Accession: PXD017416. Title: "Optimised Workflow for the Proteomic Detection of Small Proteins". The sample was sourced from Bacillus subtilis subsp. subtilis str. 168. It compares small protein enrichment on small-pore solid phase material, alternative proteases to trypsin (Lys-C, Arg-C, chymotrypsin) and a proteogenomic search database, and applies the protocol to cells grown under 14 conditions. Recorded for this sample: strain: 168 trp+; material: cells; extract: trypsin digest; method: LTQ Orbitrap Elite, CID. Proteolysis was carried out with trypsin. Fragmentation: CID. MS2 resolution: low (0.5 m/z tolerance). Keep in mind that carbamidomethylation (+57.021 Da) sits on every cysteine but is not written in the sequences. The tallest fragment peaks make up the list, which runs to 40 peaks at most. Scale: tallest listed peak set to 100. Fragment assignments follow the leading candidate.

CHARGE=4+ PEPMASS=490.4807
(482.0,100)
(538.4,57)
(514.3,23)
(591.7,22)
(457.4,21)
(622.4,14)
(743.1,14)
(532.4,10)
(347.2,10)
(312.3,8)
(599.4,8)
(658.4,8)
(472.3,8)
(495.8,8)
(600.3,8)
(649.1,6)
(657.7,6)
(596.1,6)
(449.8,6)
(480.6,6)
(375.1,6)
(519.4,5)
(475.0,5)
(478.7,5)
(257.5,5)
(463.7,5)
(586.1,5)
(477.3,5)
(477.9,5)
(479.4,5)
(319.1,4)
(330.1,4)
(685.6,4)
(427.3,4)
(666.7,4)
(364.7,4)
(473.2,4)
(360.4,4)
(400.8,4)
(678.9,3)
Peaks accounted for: 312.3: y_2, 427.3: y_3, 514.3: y_4, 685.6: y_12(2+), 743.1: y_13(2+), 538.4: y_15(3+), 347.2: b_2, 457.4: y_12(3+) or b_4-H2O
Hits:
* WCGAN[Deamidated]GIDKVETLSDHR	90%
Theoretical neutral mass: 1957.8952 Da
Matched intensity: 32%
Bonds covered: 6 of 16
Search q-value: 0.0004
From protein: Thiol peroxidase (tpx, P80864)
Protein positions: 93-109
Order not shown by the fragments: W1-C2, G3-A4, G6-L13, H16-R17